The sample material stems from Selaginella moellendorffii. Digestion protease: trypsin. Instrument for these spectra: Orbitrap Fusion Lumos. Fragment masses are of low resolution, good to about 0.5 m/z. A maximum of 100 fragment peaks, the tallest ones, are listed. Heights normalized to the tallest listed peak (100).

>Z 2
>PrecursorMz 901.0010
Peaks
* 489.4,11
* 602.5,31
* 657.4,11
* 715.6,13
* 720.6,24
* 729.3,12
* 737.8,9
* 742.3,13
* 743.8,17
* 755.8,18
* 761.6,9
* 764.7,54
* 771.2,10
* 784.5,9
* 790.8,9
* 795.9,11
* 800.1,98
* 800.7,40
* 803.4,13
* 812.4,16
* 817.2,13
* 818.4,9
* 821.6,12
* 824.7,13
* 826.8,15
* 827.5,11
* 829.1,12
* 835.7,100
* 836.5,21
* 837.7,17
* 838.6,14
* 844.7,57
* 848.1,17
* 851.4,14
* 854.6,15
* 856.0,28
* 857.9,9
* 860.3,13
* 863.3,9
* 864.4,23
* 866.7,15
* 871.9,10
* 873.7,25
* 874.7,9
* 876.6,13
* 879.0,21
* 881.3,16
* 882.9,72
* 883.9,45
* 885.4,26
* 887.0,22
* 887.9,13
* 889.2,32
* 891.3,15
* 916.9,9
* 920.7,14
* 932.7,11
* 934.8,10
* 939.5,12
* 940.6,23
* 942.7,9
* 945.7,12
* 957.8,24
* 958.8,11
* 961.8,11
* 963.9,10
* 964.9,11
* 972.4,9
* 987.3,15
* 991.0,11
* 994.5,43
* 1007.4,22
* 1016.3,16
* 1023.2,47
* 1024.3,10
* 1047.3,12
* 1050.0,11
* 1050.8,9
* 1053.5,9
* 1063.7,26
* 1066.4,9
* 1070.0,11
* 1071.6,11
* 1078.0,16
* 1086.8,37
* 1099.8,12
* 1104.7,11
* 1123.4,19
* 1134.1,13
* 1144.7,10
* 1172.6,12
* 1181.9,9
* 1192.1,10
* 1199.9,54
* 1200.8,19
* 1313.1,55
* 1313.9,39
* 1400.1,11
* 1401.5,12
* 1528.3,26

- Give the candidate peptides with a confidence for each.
    QASITTELIEIISGAAAL, probability 95%

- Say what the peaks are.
  y9 or b8 = 844.7; b12 = 1313.1; y12 or b11 = 1199.9; b12 13C = 1313.9; b10 = 1086.8; b6 or y7 = 602.5; y10 = 957.8; b8-18 or y9-18 = 826.8; y8 = 715.6; y10 13C = 958.8; y6 = 489.4; b11-18 or y12-18 = 1181.9

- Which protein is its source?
  ATP synthase subunit gamma, mitochondrial (SELMODRAFT_168610, D8R704), residues 308 to 325 (shared; other genes: 1).

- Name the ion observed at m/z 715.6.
  The identity of the m/z 715.6 peak is y8: the last 8 residues (IISGAAAL), charge 1+.

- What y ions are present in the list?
  y6, y8 and y10.